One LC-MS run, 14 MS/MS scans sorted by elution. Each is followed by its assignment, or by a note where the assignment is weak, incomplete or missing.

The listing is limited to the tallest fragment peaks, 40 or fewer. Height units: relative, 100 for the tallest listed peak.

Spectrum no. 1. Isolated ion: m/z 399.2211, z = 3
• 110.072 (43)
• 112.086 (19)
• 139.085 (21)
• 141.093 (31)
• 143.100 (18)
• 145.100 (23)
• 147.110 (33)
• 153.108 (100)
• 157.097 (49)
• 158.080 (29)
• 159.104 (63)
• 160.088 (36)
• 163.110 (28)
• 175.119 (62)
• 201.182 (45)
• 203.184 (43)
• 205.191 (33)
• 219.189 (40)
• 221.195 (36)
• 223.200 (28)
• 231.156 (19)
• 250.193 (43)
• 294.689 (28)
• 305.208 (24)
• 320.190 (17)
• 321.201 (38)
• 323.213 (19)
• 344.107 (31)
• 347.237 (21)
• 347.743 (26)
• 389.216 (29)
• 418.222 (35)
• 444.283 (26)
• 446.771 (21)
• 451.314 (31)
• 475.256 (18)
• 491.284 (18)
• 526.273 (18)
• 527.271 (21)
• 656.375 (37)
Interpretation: (+304.21)-WTEGSRR
Reliability: 60%
Identified fragments: 175.119 -> y1 +R | 491.284 -> b1 +(+304.21)-W | 112.086 -> imm R-17

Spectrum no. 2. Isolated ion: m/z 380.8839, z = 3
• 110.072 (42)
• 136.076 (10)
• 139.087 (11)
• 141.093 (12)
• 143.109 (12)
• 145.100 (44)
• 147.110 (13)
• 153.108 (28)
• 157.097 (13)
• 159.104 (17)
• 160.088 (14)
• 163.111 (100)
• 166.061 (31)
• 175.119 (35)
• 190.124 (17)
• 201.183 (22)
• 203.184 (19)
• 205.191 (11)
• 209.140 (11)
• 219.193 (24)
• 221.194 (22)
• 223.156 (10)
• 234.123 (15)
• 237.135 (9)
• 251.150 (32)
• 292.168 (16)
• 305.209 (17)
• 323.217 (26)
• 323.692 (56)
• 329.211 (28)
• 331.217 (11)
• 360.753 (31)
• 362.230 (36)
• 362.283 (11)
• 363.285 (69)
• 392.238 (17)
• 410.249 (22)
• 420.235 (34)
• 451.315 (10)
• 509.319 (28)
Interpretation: no peptide assigned

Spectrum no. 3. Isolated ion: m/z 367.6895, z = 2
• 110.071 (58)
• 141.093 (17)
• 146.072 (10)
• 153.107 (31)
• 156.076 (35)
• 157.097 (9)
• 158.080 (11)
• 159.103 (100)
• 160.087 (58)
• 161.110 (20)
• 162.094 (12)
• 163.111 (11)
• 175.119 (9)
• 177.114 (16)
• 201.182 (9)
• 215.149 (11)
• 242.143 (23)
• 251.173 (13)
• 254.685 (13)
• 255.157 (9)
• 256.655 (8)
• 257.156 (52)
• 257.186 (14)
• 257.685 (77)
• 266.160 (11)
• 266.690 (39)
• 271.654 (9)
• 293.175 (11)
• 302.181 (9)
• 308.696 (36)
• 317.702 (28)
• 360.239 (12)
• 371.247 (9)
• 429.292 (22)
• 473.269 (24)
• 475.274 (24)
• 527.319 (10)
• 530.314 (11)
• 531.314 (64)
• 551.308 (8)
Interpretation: no reliable match

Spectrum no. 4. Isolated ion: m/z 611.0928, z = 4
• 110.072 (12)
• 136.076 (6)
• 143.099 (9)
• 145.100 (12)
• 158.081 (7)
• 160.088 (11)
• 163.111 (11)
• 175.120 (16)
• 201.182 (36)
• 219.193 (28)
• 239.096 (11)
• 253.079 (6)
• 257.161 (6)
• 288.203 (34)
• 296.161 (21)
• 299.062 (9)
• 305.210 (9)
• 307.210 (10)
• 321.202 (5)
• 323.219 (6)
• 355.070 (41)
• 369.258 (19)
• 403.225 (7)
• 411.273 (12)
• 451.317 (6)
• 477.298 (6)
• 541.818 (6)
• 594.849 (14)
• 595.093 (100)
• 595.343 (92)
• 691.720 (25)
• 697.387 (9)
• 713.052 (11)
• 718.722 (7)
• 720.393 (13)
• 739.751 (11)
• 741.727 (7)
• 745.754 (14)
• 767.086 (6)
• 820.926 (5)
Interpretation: (+304.21)-K(+304.21)SEEK(+304.21)YEM(+15.99)AELR
Reliability: 60%
Identified fragments: 175.120 -> y1 +R | 288.203 -> y2 +L | 369.258 -> b1^2+ +(+304.21)-K(+304.21) | 477.298 -> b3^2+ +SE | 541.818 -> b4^2+ +E | 718.722 -> b10^3+ | 595.093 -> precursor-64^4+ | 136.076 -> imm Y | 595.343 -> precursor-64^4+ 13C

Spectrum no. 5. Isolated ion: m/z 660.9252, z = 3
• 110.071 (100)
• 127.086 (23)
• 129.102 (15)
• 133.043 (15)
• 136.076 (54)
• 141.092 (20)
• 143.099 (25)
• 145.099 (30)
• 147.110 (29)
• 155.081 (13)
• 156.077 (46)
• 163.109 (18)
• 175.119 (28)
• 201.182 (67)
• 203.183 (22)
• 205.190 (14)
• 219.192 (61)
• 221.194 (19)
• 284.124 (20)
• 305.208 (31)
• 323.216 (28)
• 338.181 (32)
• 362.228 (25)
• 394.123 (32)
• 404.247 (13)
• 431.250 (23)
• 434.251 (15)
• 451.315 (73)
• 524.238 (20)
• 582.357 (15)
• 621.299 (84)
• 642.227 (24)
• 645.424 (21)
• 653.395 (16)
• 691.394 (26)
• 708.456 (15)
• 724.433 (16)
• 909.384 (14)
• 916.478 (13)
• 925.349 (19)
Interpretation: unknown

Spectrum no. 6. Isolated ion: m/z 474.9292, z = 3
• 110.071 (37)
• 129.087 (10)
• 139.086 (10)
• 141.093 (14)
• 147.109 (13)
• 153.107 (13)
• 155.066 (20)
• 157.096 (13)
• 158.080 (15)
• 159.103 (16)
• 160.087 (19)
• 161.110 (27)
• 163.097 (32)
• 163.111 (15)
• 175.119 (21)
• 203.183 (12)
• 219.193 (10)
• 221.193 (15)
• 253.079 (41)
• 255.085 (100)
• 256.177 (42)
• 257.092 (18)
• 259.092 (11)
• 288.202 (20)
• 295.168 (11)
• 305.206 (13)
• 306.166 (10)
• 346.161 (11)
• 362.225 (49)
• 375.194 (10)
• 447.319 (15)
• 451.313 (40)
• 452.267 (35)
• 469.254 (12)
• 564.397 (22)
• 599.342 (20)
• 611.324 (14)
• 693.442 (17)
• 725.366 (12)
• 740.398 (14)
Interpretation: (+304.21)-FFVNHGEIR
Reliability: 65%
Identified fragments: 175.119 -> y1 +R | 288.202 -> y2 +I | 611.324 -> y5 +HGE | 306.166 -> y5^2+ | 725.366 -> y6 +N | 599.342 -> b2 +(+304.21)-FF | 469.254 -> precursor-17^3+ | 110.071 -> imm H

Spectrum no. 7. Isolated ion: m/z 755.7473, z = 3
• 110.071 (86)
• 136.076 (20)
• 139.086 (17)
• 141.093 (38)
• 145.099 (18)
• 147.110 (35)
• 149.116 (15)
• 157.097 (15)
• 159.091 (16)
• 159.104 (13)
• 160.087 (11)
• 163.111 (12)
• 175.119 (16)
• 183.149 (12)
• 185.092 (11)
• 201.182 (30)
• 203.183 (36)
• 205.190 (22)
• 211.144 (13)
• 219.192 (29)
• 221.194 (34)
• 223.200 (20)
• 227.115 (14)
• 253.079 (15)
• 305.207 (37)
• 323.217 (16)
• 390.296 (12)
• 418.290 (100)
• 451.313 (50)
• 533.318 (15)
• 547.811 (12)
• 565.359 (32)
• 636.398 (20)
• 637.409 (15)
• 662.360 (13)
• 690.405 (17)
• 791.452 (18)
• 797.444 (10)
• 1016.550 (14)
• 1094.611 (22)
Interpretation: none found

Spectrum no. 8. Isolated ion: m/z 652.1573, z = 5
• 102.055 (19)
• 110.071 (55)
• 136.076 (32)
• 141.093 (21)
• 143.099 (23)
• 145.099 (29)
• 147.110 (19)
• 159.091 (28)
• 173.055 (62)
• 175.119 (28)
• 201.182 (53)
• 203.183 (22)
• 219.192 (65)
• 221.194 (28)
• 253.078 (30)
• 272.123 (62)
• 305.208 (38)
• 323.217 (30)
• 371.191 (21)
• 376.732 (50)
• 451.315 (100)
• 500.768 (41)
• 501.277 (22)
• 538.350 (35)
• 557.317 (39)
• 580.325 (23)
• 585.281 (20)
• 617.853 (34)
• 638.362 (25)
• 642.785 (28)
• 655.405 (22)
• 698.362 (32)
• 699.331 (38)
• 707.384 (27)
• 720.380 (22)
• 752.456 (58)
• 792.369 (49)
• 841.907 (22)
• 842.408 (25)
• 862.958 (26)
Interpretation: (+304.21)-GHTDSK(+304.21)PLGPASVGMDISFVNSK(+304.21)
Reliability: 60%
Identified fragments: 451.315 -> y1 +K(+304.21) | 538.350 -> y2 +S | 617.853 -> b6^2+ | 557.317 -> b11^3+ | 638.362 -> b14^3+ +SVG | 720.380 -> b16^3+ +MD | 110.071 -> imm H

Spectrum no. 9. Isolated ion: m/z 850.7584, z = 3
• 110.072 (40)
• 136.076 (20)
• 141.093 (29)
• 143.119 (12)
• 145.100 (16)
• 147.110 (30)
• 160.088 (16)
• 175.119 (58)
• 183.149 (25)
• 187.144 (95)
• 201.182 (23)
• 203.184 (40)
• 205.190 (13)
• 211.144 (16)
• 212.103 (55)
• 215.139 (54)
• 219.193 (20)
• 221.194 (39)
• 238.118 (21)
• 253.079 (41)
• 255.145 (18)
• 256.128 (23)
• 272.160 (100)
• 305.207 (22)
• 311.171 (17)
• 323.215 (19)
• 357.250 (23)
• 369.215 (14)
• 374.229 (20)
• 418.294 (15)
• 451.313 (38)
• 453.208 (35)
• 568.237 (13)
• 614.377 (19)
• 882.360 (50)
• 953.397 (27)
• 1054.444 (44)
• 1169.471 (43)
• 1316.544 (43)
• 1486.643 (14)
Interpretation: no peptide assigned

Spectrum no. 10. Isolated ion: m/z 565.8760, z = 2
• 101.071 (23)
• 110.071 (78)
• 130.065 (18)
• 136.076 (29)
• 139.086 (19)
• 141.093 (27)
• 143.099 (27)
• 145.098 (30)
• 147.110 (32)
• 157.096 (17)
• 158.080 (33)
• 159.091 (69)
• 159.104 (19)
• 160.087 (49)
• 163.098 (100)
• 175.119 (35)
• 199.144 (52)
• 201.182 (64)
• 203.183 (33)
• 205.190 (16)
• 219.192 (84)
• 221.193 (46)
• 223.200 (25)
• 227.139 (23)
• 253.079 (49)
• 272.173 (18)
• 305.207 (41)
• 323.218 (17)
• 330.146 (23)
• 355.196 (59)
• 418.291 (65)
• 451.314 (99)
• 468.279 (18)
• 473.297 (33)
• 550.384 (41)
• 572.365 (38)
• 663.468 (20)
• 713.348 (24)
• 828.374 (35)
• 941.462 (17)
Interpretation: (+42.01)-LAAGILVK(+304.21)
Reliability: 80%
Identified fragments: 451.314 -> y1 +K(+304.21) | 550.384 -> y2 +V | 663.468 -> y3 +L | 227.139 -> b2 +(+42.01)-LA | 355.196 -> b4 +AG | 468.279 -> b5 +I | 199.144 -> a2

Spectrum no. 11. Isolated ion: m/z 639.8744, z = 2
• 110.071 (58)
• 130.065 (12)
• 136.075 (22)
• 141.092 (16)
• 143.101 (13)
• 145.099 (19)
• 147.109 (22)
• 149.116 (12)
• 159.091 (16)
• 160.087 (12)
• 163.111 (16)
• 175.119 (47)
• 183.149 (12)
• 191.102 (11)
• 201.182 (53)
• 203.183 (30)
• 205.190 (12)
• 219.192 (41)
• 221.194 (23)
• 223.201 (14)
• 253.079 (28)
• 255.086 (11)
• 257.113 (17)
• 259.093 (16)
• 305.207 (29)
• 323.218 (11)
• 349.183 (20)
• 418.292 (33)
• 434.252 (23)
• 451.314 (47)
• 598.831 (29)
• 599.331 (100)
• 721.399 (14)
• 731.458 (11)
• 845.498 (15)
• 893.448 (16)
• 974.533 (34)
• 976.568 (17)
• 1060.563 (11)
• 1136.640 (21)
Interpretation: (+304.21)-EAILMLER
Reliability: 50%
Identified fragments: 175.119 -> y1 +R | 845.498 -> y7 | 434.252 -> b1 +(+304.21)-E | 731.458 -> b4 +AIL

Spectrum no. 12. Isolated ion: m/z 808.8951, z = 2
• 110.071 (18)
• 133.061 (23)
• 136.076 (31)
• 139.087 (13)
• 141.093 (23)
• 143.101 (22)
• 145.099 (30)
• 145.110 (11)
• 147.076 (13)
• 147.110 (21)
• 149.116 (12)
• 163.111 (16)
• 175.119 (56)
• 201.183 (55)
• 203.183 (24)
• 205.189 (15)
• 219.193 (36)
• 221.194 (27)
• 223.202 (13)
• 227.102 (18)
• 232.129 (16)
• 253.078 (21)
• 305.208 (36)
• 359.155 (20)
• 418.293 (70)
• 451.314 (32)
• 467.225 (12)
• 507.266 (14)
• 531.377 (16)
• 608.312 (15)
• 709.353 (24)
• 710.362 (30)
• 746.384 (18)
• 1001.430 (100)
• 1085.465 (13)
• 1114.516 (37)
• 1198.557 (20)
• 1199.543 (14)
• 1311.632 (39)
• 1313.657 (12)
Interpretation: no reliable match

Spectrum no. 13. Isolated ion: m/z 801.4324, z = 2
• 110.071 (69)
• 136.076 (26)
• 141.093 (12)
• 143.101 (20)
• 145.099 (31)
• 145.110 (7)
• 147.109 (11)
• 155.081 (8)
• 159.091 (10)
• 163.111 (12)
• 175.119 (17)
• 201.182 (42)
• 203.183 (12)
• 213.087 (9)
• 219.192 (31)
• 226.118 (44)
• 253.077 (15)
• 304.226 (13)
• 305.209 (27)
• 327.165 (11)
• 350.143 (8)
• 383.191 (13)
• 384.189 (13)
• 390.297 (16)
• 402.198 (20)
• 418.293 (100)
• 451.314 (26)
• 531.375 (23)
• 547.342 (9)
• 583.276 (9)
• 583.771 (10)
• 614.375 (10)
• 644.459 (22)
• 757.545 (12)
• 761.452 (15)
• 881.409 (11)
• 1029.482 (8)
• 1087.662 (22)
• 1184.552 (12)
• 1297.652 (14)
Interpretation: (+304.21)-IEILSEMGYSR
Reliability: 25%
Identified fragments: 175.119 -> y1 +R | 1184.552 -> y10 | 418.293 -> b1 +(+304.21)-I | 547.342 -> b2 +E | 583.771 -> y10-18^2+ | 390.297 -> a1 | 136.076 -> imm Y

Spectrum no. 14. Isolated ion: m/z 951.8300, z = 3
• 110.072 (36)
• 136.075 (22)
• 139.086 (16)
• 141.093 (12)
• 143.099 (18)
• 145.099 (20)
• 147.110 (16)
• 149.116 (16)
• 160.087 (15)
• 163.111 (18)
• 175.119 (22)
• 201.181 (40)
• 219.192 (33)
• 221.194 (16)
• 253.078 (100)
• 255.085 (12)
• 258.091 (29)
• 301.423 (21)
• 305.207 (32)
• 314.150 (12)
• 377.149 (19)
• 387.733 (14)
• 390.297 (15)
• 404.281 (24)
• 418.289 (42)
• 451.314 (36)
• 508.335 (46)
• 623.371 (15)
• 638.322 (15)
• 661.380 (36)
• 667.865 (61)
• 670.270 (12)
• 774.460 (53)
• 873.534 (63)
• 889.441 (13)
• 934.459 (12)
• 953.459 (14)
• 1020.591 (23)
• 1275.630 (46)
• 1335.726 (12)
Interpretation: (+304.21)-ENLIVFEQGMLPC(+57.02)FTFDGK(+304.21)
Reliability: 90%
Identified fragments: 451.314 -> y1 +K(+304.21) | 508.335 -> y2 +G | 623.371 -> y3 +D | 1275.630 -> y8 | 638.322 -> y8^2+ | 661.380 -> b3 +(+304.21)-ENL | 774.460 -> b4 +I | 873.534 -> b5 +V | 1020.591 -> b6 +F

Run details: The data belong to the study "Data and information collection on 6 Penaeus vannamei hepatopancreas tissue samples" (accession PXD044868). The biological source of the sample is Penaeus vannamei. Experimental condition: material: hepatopancreas; treatment: white spot syndrome virus infection; time: 12 h post infection. Protease used: trypsin. Spectra from Q Exactive HF.